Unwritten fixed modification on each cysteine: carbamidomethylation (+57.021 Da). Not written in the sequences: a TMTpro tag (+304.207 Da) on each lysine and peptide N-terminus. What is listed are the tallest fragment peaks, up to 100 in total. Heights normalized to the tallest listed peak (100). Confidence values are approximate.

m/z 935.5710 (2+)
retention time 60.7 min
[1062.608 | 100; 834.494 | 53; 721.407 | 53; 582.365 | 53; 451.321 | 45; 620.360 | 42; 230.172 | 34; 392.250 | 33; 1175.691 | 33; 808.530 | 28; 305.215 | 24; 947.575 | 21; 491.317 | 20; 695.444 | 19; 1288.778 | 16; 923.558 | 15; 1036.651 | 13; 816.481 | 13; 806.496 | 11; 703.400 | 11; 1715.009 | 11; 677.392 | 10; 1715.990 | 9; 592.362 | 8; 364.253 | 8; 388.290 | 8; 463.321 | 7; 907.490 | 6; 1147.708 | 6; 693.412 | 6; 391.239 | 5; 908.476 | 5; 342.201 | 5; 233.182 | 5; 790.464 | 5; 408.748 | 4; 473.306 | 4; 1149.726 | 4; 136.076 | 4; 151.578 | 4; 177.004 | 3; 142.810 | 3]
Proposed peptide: SVETLLDLIMK
Estimated probability: 99%
Monoisotopic mass: 1869.1142 Da
Precursor error: +7.1 ppm
Explained intensity: 84%
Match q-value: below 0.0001
From protein: Ras-related protein Rab-27B (Rab27b, Q99P58)
Position in protein: 173-183
Protein's organism: Mus musculus
Annotation: 1062.608 b7, 834.494 b5, 721.407 b4, 582.365 y2, 451.321 y1, 620.360 b3, 392.250 b1, 1175.691 b8, 808.530 y4, 305.215 cleaved tag, 947.575 b6, 491.317 b2, 695.444 y3, 1288.778 b9, 923.558 y5, 1036.651 y6, 816.481 b5-H2O, 806.496 a5, 703.400 b4-H2O, 592.362 a3, 364.253 a1, 463.321 a2, 693.412 a4, 342.201 LLD internal, 473.306 b2-H2O, 1149.726 y7

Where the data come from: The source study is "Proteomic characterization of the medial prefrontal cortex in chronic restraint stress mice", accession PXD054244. The sample is from Mus musculus. Experimental condition: material: medial prefrontal cortex. Protein digestion was performed with trypsin. Analysis was carried out on Orbitrap Fusion Lumos.